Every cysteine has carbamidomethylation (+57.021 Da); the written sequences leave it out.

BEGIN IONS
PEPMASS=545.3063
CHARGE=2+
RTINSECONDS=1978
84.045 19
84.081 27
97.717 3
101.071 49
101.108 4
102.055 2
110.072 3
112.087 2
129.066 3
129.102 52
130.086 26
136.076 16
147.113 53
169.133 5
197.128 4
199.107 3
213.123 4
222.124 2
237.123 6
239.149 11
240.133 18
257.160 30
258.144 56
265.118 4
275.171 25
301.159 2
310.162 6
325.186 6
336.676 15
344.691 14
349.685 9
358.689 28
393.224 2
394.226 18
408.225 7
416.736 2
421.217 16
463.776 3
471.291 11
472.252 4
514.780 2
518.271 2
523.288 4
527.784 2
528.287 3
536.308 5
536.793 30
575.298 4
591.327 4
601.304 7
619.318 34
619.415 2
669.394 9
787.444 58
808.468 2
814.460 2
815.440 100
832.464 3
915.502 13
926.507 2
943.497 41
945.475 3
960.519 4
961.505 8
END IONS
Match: YTRPTPVQK
Estimated confidence: very strong, 99%
Backbone bonds with an ion: 8 of 8 | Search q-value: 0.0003 | Residues the ladder does not order: none
Fragment ions: 84.045: Imm-Q-NH3 | 84.081: Imm-K-NH3 | 101.071: Imm-Q | 101.108: Imm-K | 112.087: Imm-R-NH3 | 129.102: y1-H2O | 130.086: y1-NH3 | 136.076: Imm-Y | 147.113: y1 | 169.133: internal PV-CO | 197.128: internal PV | 199.107: internal PT | 237.123: a2 | 257.160: y2-H2O | 258.144: y2-NH3 | 265.118: b2 | 275.171: y2 | 301.159: b5-H2O²⁺ | 310.162: b5²⁺ | 325.186: internal PVQ | 349.685: b6-H2O²⁺ | 358.689: b6²⁺ | 393.224: a3 | 408.225: b7²⁺ | 421.217: b3 | 463.776: y8²⁺ | 471.291: y4 | 472.252: b8²⁺ | 518.271: b4 | 523.288: internal PTPVQ | 536.793: p-NH3²⁺ | 591.327: a5 | 601.304: b5-H2O | 619.318: b5 | 669.394: y6 | 787.444: a7 | 808.468: y7-NH3 | 815.440: b7 | 915.502: a8 | 943.497: b8

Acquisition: The study covers Homo sapiens and Mus musculus. Protein cleavage by trypsin. The instrument in this experiment was Q Exactive.